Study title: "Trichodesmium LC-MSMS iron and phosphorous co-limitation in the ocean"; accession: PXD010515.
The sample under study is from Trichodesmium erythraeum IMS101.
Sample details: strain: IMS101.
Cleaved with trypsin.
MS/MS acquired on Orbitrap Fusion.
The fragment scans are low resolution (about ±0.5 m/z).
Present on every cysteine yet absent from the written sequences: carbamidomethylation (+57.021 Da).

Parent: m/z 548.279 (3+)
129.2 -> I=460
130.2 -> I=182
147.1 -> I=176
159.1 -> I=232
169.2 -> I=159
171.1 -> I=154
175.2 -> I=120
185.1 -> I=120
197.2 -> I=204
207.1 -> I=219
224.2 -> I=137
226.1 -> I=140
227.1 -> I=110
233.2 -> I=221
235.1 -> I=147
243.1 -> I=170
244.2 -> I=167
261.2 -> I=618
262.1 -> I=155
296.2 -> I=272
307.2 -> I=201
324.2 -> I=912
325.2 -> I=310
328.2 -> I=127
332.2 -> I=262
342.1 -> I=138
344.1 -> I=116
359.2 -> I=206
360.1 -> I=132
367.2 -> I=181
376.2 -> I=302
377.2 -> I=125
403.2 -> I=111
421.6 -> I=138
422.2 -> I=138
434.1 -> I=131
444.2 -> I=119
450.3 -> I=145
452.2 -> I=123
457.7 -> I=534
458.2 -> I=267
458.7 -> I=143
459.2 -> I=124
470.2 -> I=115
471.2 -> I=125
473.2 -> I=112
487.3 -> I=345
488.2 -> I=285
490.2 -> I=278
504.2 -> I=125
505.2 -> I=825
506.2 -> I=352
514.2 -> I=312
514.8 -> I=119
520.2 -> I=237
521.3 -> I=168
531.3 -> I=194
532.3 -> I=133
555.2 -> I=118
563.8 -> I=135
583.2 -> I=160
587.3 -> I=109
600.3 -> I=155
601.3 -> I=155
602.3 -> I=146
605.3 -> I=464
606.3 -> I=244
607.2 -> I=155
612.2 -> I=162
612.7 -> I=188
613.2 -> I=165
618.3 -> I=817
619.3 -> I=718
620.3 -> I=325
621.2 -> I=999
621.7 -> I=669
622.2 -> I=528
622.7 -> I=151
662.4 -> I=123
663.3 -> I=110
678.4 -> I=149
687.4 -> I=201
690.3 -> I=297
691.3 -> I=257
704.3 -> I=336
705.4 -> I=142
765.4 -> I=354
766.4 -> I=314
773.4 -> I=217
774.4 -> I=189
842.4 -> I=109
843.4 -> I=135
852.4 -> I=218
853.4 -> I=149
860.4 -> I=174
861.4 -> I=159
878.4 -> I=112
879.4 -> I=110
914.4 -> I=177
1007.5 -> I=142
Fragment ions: 129.2 (y1-H2O), 147.1 (y1), 159.1 (imm(W)), 243.1 (y2-H2O), 261.2 (y2), 296.2 (a2), 324.2 (b2), 359.2 (y3-NH3), 376.2 (y3), 505.2 (y4), 506.2 (y4 isotope), 520.2 (b4), 600.3 (y5-H2O), 601.3 (b5-H2O or y5-NH3), 618.3 (y5), 690.3 (b6), 765.4 (y6), 773.4 (b7-H2O), 852.4 (y7), 853.4 (y7 isotope), 878.4 (b8), 1007.5 (b9-H2O or y9-NH3)
Shortlist: {"WHPVVATSFIEDNK": "99%"}
Modified residues: none; Chemical formula: C76H111N19O22; Share of listed intensity explained: 31%; Bond coverage: 10 of 13; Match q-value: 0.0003; Organism: Trichodesmium erythraeum; Measured neutral mass: 1641.815 Da